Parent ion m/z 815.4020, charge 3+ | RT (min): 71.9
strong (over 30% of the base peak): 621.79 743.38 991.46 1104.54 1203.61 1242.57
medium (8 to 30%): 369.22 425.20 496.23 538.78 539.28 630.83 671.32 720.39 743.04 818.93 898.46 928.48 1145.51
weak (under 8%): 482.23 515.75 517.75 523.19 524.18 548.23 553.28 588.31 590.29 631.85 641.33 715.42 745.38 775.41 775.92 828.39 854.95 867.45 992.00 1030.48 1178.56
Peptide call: KGTSEPVLDPQQIQAFDQLC[Propionamide]R (uncertain, 60%); ESPFSTSASPLLSGSQHFDVPPR via the M+1 peak (outside chance, 20%); anything else (outside chance, 20%)
Precursor neutral mass: 2443.184 Da
Annotated peaks (best match): 517.75 y8-NH3²⁺, 992.00 b18²⁺
Likely interfering peptide: MDLEKPNYIVPDYM[Oxidation]PVVYDK (3+), giving 425.20 y3, 720.39 y6, 828.39 b7, 991.46 b8, 1104.54 b9, 1145.51 y9, 1203.61 b10, 1242.57 y10

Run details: In terms of species, the sample is from Homo sapiens. Sample details: material: cerebral cortex; clinical group: chronic traumatic encephalopathy; extract: sarkosyl-insoluble fraction. Proteins were cut into peptides with trypsin. Note that the instrument was timsTOF Pro.